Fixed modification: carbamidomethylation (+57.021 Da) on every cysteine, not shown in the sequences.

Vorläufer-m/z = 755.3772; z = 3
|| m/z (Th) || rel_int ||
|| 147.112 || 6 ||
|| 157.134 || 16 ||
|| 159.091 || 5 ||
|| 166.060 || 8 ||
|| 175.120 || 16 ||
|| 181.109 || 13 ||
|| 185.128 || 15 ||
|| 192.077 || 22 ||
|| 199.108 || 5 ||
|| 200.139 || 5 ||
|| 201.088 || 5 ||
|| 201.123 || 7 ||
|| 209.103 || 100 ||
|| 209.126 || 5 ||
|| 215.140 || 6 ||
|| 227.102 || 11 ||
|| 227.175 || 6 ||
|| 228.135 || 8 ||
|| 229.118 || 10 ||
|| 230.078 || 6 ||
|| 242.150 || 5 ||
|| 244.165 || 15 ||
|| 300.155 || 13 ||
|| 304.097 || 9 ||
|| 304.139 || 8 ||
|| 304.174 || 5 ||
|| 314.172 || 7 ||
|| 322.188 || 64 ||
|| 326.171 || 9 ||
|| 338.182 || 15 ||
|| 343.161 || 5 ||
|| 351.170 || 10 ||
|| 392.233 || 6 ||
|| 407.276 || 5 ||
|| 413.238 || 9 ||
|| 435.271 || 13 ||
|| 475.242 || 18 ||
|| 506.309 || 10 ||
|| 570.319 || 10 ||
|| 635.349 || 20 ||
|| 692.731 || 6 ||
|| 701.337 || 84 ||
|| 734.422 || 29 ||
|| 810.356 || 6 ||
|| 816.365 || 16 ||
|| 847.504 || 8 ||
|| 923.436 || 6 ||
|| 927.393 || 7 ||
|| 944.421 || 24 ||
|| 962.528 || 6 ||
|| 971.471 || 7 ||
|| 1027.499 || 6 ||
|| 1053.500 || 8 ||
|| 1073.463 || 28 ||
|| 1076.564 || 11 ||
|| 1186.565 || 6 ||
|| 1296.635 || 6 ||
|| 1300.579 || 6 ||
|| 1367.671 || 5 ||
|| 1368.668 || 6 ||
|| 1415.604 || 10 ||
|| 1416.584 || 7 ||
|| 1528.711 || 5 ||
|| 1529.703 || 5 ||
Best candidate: LAGGSPEVWAGSVGHTFGYFPK
Estimated confidence: fairly high
Runners-up: n/a
PTMs: none
Chemical formula: C107H150N26O29
Intensity explained: 9%
Source protein: Transport and Golgi organization protein 1 homolog (MIA3, Q0VC16)
Protein positions: 78-99
Taxon: Bos taurus
Order taken from the database: L1-A2, G4-W9, G11-F20
Marked peaks: 147.112: y_1, 157.134: a_2, 159.091: W immonium, 185.128: b_2, 242.150: b_3, 244.165: y_2, 1296.635: y_12, 1367.671: y_13, 1368.668: y_13 isotope

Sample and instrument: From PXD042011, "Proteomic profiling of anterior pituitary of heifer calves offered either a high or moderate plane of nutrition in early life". In terms of species, the sample is from Bos taurus. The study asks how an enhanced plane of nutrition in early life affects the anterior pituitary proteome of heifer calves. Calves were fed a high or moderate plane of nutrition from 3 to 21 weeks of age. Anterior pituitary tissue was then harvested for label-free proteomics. Sample details: material: anterior pituitary; time: 21 weeks of age. Digest: trypsin. Mass spectrometer: Q Exactive HF. Fragmentation method: HCD.